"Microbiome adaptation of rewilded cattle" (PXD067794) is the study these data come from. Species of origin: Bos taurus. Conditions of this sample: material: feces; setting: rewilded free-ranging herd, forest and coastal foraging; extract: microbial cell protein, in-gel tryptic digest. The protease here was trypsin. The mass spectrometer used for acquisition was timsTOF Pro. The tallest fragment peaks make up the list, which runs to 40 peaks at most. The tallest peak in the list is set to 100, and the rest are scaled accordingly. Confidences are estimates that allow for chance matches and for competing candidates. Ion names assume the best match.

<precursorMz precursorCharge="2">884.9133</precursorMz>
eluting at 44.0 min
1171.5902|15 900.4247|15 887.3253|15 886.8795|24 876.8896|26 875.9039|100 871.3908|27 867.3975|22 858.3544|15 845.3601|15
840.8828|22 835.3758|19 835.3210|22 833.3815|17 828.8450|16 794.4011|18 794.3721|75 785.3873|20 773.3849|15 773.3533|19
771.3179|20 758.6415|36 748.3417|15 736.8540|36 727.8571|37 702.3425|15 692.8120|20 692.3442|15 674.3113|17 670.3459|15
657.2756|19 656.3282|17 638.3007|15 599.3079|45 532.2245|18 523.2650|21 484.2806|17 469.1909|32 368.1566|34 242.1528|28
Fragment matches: 469.1909 is y4+ | 657.2756 is y6+ +TS | 242.1528 is b2+ +IQ | 484.2806 is b4+ +LE | 599.3079 is b5+ +D | 785.3873 is b6+ +W | 736.8540 is b13++ | 794.3721 is b14++ +D | 692.3442 is b12-H2O++ | 727.8571 is b13-H2O++ | 875.9039 is parent-H2O++
Peptide call: IQLEDWNGRTSTADY, very likely, 95%
Theoretical neutral mass: 1767.8064 Da
Precursor error: +3.2 ppm
Share of listed intensity explained: 43%
Bond coverage: 8 of 14
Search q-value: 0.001
Organism: Bos taurus
Neutral mass: 1767.812 Da
Termini: one end was not made by the enzyme
Order taken from the database: I1-Q2, L3-E4, N7-R9, T10-S11, T12-A13